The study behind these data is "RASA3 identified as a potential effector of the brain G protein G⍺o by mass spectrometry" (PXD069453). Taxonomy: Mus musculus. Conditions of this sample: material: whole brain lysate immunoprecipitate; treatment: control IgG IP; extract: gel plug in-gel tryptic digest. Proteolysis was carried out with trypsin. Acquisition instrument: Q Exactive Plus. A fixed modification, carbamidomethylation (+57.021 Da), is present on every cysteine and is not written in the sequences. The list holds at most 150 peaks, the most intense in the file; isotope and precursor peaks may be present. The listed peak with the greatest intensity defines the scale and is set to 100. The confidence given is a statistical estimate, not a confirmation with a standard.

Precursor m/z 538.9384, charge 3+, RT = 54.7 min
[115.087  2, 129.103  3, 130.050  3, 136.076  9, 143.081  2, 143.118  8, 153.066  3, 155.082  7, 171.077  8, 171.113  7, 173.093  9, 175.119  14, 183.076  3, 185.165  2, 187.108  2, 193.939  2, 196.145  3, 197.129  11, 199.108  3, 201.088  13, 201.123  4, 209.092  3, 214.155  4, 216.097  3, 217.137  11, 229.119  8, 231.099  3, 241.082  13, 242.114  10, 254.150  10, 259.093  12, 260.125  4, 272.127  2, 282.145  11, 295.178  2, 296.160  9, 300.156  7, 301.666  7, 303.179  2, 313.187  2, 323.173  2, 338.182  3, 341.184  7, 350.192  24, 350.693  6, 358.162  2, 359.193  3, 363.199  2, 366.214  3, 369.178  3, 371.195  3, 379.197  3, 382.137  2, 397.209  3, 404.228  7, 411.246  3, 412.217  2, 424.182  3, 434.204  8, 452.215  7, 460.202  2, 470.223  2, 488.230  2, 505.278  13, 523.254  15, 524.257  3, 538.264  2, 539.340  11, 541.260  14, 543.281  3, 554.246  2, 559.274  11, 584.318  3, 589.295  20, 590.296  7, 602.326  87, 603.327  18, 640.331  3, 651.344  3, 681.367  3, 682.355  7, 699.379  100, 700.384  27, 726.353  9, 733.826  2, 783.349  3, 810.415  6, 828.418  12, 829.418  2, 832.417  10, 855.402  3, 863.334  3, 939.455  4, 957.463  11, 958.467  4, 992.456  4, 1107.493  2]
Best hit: EAVSTAVEEPPTTQR
Conf.: 99%
Competing matches: -
Molecular formula: C67H111N19O27; Calculated mass: 1613.7897 Da; Cleavages seen: 12 of 14; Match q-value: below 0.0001; Order not fixed by the main ion series: E1-A2, S4-T5
Peak identities: y1 (175.119), y2 (303.179), y3 (404.228), y4 (505.278), y5 (602.326), y5++ (301.666), y6 (699.379), y6++ (350.192), y7 (828.418), y8 (957.463), b2 (201.088), b3 (300.156), b5 (488.230), b6 (559.274), y5-H2O (584.318), y6-H2O (681.367), y6-NH3 (682.355), y6-H2O++ (341.184), y7-H2O (810.415), y8-H2O (939.455), b2-H2O (183.076), b3-H2O (282.145), b4-H2O (369.178), b5-H2O (470.223), b6-H2O (541.260), b7-H2O (640.331), a2 (173.093), int. AV-CO (143.118), int. AV (171.113), int. VS (187.108), int. PT (199.108), int. VE-CO (201.123), int. VE (229.119), int. EE-CO (231.099), int. EE-H2O (241.082), int. STA-H2O (242.114), int. EE (259.093), int. STA (260.125), int. PPT (296.160), int. VEE (358.162), int. AVST (359.193), int. PPTT (397.209), y6++ isotope (350.693), y5 isotope (603.327), y6 isotope (700.384), y7 isotope (829.418), y8 isotope (958.467)